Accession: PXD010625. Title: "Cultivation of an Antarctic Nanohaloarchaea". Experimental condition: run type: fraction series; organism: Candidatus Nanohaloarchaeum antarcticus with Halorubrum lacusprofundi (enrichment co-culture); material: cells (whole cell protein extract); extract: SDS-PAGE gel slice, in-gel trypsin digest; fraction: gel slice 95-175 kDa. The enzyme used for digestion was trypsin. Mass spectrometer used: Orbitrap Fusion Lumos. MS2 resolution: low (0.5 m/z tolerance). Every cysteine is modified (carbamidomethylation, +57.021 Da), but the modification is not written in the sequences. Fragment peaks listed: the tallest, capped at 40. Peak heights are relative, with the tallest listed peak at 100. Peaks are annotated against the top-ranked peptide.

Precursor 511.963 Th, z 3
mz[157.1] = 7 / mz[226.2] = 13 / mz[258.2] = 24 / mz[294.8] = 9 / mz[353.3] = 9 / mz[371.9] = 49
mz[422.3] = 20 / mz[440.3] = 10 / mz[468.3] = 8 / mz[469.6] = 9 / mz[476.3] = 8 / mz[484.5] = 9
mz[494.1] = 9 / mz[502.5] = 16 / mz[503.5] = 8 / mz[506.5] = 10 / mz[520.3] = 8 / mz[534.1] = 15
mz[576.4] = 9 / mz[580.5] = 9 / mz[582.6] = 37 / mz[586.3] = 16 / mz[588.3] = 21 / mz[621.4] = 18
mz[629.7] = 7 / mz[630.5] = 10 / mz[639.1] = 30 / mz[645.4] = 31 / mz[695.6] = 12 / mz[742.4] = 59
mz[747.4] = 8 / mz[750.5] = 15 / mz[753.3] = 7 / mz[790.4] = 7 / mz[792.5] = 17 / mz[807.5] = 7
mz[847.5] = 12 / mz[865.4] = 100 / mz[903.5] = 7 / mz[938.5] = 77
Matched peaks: y5 at 588.3 | y5++ at 294.8 | y6 +G at 645.4 | y7 +P at 742.4 | y7++ at 371.9 | y9 +PV at 938.5 | y10++ +K at 534.1 | y11++ +P at 582.6 | y12++ +I at 639.1 | y13++ +I at 695.6 | b3 +SGI at 258.2 | b5 +IP at 468.3 | b8 +KPV at 792.5 | y1-H2O at 157.1 | b4-H2O at 353.3 | a5 at 440.3
Match: SGIIPKPVPGPNTTR
Reliability: 0.99
Mods: none | Calculated mass: 1532.8675 Da | Explained intensity: 55% | Neutral mass: 1532.867 Da | Order not shown by the fragments: S1-G2, P7-V8, P11-R15